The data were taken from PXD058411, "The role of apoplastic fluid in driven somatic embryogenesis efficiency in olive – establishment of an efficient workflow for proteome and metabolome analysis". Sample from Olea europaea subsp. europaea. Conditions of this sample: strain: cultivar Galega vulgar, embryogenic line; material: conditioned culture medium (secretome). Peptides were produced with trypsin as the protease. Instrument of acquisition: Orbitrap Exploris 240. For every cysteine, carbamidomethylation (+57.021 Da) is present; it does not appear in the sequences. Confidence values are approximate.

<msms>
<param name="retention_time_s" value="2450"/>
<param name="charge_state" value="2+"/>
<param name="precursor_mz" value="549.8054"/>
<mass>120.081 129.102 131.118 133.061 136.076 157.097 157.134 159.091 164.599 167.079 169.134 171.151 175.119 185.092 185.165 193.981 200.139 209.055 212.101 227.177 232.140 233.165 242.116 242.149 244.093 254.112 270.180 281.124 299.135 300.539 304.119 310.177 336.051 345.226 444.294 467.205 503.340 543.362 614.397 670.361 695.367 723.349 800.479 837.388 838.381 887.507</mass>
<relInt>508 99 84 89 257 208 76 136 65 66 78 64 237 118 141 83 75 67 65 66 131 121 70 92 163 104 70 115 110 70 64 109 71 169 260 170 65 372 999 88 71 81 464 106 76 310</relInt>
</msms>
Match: GGPSWAVVLGR - 0.99
Mods: none | Monoisotopic mass: 1097.5982 Da | Mass error: -1.8 ppm | Matched intensity: 56% | Backbone bonds with an ion: 8 of 10 | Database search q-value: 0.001 | Source protein: Peroxidase (OLEA9_A024386, A0A8S0U4X4) | Residues: 145-155 | Taxon: Olea europaea | Observed mass: 1097.596 Da | Cleavage: one end was not made by the enzyme
Annotation: internal-PS-CO (157.097), immonium W (159.091), y_1 (175.119), internal-PS (185.092), b_3 (212.101), y_2 (232.140), internal-GPS (242.116), internal-AVV (270.180), b_4-H2O (281.124), b_4 (299.135), y_3 (345.226), y_4 (444.294), b_5-H2O (467.205), y_5 (543.362), y_6 (614.397), y_7 (800.479), y_8 (887.507)